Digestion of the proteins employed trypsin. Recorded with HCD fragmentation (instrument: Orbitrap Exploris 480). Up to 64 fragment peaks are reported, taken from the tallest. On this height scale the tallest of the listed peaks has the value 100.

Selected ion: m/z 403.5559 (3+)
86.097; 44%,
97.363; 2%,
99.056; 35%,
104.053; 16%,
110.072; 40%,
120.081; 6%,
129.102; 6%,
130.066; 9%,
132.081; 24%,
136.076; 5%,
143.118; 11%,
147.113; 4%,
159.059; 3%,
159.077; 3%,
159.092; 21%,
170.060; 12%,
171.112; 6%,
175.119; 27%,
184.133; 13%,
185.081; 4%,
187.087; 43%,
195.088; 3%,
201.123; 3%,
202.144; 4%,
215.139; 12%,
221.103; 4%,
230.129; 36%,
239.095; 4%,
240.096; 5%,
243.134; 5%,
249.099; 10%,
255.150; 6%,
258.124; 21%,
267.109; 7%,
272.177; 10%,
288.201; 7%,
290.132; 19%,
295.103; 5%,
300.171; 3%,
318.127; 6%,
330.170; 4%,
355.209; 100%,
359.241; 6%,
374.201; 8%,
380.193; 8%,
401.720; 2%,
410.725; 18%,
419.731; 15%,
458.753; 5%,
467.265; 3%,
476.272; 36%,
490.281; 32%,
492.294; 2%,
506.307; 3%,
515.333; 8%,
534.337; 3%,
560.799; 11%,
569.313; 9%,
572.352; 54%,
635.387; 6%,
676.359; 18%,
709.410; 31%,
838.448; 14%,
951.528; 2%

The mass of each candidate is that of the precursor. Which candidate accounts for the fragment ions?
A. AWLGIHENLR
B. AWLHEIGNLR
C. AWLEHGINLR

C: AWLEHGINLR. Matched b and y ion counts: 8 for A, 9 for B and 12 for C.

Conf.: 99%
Labelled peaks:
86.10: imm L/I
110.07: imm H
143.12: GI-CO internal
159.09: imm W
171.11: GI internal
175.12: y1
195.09: HG internal
215.14: LE-CO internal
230.13: a2
243.13: LE internal
249.10: EH-H2O internal
258.12: b2
267.11: EH internal
272.18: WL-CO internal
288.20: y2
300.17: WL internal
355.21: y6^2+
380.19: LEH internal
410.73: y7-H2O^2+
419.73: y7^2+
467.27: y8-H2O^2+
476.27: y8^2+
515.33: y4
560.80: y9-NH3^2+
569.31: y9^2+
572.35: y5
709.41: y6
838.45: y7
951.53: y8